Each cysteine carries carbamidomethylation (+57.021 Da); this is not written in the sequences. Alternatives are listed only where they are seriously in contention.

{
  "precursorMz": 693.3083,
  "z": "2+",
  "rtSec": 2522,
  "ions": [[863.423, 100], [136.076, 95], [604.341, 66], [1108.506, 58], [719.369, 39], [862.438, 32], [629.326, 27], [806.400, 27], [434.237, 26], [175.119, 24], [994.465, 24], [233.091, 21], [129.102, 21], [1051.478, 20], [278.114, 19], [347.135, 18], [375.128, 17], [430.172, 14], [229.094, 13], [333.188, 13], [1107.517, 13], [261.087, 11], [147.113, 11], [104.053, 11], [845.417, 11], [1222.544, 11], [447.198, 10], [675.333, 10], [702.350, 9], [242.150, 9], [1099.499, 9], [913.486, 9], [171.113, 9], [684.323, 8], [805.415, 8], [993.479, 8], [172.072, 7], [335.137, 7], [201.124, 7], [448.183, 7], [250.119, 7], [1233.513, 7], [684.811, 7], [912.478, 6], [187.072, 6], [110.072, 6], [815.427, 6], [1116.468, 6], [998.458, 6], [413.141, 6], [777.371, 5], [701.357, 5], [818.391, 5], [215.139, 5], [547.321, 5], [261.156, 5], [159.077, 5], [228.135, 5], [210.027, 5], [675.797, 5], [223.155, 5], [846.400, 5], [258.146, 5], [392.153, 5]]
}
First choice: YNGGMGSN[+0.9840]GLTSAR
Probability: 99%
Error: -1.5 ppm | Share of listed intensity explained: 65% | Species: Segatella baroniae | Observed mass: 1384.602 Da
Annotated peaks: y9 (863.42); immonium Y (136.08); y6 (604.34); y12 (1108.51); y7 (719.37); y8 (806.40); y4 (434.24); y1 (175.12); y10 (994.47); y11 (1051.48); b2 (278.11); b4-NH3 (375.13); NGG internal (229.09); y3 (333.19); b2-NH3 (261.09); immonium M (104.05); y9-H2O (845.42); y13 (1222.54); GL internal (171.11); NG internal (172.07); b3 (335.14); a2 (250.12); y7-H2O (701.36); LT internal (215.14); y5 (547.32); SA internal (159.08); y9-NH3 (846.40); b4 (392.15)

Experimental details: Origin (species): Segatella baroniae B14. Digestion enzyme: trypsin. Mass spectrometer Q Exactive HF, fragmentation HCD.